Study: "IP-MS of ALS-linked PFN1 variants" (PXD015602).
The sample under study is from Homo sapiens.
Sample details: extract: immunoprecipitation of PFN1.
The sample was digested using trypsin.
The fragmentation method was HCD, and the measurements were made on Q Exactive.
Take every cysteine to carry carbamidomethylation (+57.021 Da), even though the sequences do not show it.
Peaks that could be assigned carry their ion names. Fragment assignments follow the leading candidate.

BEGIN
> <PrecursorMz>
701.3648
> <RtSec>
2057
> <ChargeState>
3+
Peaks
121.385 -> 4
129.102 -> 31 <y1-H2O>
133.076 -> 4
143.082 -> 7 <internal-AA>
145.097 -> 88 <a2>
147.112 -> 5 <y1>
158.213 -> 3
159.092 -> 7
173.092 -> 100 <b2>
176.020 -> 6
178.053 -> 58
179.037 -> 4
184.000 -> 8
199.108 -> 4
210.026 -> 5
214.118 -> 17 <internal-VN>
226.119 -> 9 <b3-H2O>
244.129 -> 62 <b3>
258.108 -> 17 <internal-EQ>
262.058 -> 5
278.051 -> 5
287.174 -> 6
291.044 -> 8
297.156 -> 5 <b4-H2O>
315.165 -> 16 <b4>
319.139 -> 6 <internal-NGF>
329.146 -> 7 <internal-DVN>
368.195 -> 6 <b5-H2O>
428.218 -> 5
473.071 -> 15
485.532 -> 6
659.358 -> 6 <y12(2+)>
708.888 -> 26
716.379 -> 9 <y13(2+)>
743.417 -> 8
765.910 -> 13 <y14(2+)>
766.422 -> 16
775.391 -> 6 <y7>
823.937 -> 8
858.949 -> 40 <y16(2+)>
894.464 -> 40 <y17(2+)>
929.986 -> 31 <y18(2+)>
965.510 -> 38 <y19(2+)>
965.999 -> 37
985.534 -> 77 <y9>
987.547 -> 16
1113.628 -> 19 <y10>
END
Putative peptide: TAAAAADVNGFKPLSGNEQLK
How sure: 99%
PTMs: none | Calculated mass: 2101.0804 Da | Precursor error: -3.7 ppm | Cleavages seen: 11 of 20 | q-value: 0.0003